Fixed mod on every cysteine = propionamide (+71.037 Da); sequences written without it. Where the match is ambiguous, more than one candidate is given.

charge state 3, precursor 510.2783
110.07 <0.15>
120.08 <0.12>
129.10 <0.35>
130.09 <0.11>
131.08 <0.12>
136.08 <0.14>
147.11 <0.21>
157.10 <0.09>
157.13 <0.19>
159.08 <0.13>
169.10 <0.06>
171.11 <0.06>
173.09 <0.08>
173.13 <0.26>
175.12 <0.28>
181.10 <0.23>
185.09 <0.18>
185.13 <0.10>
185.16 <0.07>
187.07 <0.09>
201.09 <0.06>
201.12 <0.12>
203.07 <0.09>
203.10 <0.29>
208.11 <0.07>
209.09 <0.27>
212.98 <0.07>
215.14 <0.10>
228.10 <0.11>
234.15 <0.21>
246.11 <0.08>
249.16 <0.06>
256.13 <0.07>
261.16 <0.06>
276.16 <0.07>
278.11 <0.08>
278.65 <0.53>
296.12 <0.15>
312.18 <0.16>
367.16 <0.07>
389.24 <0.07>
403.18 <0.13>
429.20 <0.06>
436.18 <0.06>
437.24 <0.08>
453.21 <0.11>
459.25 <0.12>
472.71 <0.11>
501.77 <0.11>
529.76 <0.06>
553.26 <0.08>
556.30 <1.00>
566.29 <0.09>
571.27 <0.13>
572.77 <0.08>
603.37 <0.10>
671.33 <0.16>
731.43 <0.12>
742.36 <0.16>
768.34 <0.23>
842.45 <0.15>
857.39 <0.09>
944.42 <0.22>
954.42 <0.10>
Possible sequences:
1) TTAEPAVQQTLLEK	near certain, 99%
Calculated monoisotopic mass: 1527.8144 Da
Mass error: -0.9 ppm
Matched intensity: 22%
Bond coverage: 8 of 13
Protein: CD99 molecule (CD99, A0A3Q1NN33)
Protein's organism: Bos taurus
Neutral mass: 1527.813 Da
Residues whose order the peaks leave open: A3-E4, P5-A6, V7-Q8, T10-L11
Labelled peaks:
129.10	y1-H2O
130.09	y1-NH3
147.11	y1
185.09	b2-H2O
203.10	b2
256.13	b3-H2O
276.16	y2
389.24	y3
403.18	b4
553.26	b6-H2O
571.27	b6
603.37	y5
731.43	y6
842.45	y7-NH3
Further peaks fit a co-eluting peptide: QPSASLSDADPFHR, charge 3, m/z 509.91; its peaks: y1 175.12, y2 312.18, y3 459.25, y4 556.30, y5 671.33, y6 742.36, y7 857.39, y8 944.42

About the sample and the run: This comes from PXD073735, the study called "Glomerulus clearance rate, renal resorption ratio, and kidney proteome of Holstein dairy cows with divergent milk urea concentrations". organism=Bos taurus. Recorded for this sample: strain: German Holstein; material: kidney cortex and medulla; medium: total mixed ration, 15% crude protein. The sample was digested using trypsin. Mass spectrometer used: Q Exactive HF.